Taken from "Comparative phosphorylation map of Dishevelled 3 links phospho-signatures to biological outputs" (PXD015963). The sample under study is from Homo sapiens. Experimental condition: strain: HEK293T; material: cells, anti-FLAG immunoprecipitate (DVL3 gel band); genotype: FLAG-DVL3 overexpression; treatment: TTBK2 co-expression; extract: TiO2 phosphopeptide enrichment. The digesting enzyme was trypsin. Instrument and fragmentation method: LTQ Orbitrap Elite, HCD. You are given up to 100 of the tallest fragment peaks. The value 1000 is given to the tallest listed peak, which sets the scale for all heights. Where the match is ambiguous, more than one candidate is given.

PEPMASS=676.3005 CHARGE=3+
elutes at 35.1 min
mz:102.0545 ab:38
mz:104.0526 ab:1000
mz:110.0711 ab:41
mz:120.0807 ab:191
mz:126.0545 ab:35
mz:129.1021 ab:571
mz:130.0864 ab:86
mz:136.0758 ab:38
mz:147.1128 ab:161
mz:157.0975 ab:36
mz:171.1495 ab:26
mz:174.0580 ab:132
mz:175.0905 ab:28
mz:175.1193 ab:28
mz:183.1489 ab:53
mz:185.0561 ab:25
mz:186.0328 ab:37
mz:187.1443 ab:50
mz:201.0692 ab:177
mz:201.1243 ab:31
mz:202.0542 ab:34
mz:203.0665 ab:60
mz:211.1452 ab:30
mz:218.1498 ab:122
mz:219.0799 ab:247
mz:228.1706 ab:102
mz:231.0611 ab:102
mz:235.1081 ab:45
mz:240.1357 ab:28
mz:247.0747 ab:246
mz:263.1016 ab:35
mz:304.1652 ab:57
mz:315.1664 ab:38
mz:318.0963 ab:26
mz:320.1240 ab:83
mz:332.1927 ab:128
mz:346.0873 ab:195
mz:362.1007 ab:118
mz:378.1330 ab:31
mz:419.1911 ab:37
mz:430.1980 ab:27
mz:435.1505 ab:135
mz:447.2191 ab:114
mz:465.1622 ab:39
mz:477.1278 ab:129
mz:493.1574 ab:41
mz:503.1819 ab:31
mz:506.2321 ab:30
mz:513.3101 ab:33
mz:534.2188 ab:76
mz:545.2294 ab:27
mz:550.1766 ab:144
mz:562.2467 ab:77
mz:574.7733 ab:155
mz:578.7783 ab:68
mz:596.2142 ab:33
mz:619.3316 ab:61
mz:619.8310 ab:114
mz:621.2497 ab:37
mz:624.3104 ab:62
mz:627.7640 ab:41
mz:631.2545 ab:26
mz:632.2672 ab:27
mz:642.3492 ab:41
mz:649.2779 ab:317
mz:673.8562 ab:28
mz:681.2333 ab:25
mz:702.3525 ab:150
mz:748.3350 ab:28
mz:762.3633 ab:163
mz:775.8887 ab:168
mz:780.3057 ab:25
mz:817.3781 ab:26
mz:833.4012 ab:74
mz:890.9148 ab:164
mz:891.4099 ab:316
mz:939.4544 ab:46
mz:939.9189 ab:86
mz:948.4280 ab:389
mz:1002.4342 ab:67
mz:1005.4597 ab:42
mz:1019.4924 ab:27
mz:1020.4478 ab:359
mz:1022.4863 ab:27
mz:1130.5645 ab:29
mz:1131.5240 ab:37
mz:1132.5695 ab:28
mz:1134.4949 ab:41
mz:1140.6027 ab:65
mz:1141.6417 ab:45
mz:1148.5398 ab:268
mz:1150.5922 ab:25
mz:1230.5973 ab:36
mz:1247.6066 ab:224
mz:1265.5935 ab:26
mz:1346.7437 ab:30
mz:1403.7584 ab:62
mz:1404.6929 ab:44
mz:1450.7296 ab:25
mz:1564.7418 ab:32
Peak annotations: 147.1128 (y1 +K); 218.1498 (y2 +A); 332.1927 (y3 +N); 447.2191 (y4 +D); 562.2467 (y5 +D); 649.2779 (y6 +S); 762.3633 (y7 +I); 891.4099 (y8 +E); 1020.4478 (y9 +E); 1148.5398 (y10 +K); 574.7733 (y10²⁺); 1247.6066 (y11 +V); 624.3104 (y11²⁺); 702.3525 (y13²⁺ +GV); 775.8887 (y14²⁺ +F); 833.4012 (y15²⁺ +D); 890.9148 (y16²⁺ +D); 948.4280 (y17²⁺ +D); 247.0747 (b2 +MD); 362.1007 (b3 +D); 477.1278 (b4 +D); 129.1021 (y1-H2O); 130.0864 (y1-NH3); 201.1243 (y2-NH3); 315.1664 (y3-NH3); 1002.4342 (y9-H2O); 1131.5240 (y10-NH3); 939.9189 (y17-NH3²⁺); 219.0799 (a2); 157.0975 (int. GV); 185.0561 (int. SD-H2O); 203.0665 (int. SD); 228.1706 (int. VK); 231.0611 (int. DD); 235.1081 (int. DF-CO); 263.1016 (int. DF); 304.1652 (int. FGV); 320.1240 (int. DFG); 346.0873 (int. DDD); 419.1911 (int. DFGV); 435.1505 (int. DDFG); 493.1574 (int. DDDF); 102.0545 (imm. E); 104.0526 (imm. M); 120.0807 (imm. F)
Matches:
* MDDDFGVVKEEISDDNAK: 0.99
Mods: none
Molecular formula: C84H131N21O35S
Precursor mass error: -2.0 ppm
Bonds covered: 16 of 17
From protein: Segment polarity protein dishevelled homolog DVL-3 (DVL3, Q92997)
Position in protein: 49-66
Taxon: Homo sapiens
Stretches of unproven order: G6-V7